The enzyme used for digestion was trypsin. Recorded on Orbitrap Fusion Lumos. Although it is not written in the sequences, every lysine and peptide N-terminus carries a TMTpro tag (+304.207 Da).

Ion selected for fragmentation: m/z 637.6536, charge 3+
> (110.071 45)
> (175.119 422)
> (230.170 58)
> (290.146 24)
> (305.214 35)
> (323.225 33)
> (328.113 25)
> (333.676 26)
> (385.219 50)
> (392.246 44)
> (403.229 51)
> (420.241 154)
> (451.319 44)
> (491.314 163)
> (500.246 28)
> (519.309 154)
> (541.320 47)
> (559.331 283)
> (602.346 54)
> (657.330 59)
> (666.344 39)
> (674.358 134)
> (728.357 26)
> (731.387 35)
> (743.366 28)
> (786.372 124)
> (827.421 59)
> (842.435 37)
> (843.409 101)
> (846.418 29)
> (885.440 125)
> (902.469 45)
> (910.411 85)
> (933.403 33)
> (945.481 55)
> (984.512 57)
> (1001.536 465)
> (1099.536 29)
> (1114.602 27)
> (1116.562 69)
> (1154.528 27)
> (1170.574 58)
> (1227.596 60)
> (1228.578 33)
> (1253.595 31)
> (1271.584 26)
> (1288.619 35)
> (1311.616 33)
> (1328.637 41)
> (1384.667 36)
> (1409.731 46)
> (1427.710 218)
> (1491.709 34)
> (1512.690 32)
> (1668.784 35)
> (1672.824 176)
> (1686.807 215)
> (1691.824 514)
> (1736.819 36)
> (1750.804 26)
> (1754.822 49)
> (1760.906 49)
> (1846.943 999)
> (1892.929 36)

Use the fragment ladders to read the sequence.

In neutral form, the 3+ precursor at m/z 637.6536 has a mass of 1909.939 Da.

Reading from the C-terminal end, the y series starts at water plus a proton (19.018):
y1 175.119: +156.101 = R
y2 290.146: +115.027 = D
y3 403.229: +113.083 = L/I
y4 559.331: +156.102 = R
y5 674.358: +115.027 = D
y7 902.469: +228.111 = possibly D + L/I, or E + V, or M + P (order not shown)
y8 1001.536: +99.067 = V
y9 1116.562: +115.026 = D
y ion 1491.709: +375.147 = a gap (residues unknown)
From the final y ion to the whole peptide (MH+): 419.24 = D with the terminal +304.21

b series, N-terminal residue first, counted from a proton (1.007):
b1 420.241: +419.234 = D with the terminal +304.21
b2 519.309: +99.068 = V
b3 666.344: +147.035 = M(+15.99)
b5 910.411: +244.067 = possibly D + E (order not shown)
b ion 1736.819: +826.408 = a gap (residues unknown)
From the final b ion to the whole peptide (MH+ minus water): 156.12 = R

From b 666.344, y 1116.562 and the neutral mass: 129.05 = E

These steps get as far as DVM[Oxidation]EDV<228.111>DRLDR, leaving the gaps open. Read L as L or I.

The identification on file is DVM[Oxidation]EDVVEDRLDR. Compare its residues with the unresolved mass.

228.111 Da is VE, whose residues add up to 228.111.
Total: 1909.938 Da calculated, 1909.939 Da from the precursor.

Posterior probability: 99%
What each peak is:
y1	175.119
y2	290.146
y3	403.229
y4	559.331
y5	674.358
y7	902.469
y8	1001.536
y9	1116.562
y12	1491.709
b1	420.241
b2	519.309
b3	666.344
b5	910.411
b12	1736.819
y3-H2O	385.219
y4-H2O	541.320
y5-NH3	657.330
y6-NH3	786.372
y7-NH3	885.440
y8-NH3	984.512
y9-NH3	1099.536
y10-H2O	1227.596
y10-NH3	1228.578
y11-CH4SO	1328.637
y12-CH4SO	1427.710
b3-CH4SO	602.346
b4-CH4SO	731.387
b5-CH4SO	846.418
b6-CH4SO	945.481
b9-CH4SO	1288.619
b12-CH4SO	1672.824
a1	392.246
a2	491.314
internal VEDR	500.246
cleaved tag	305.214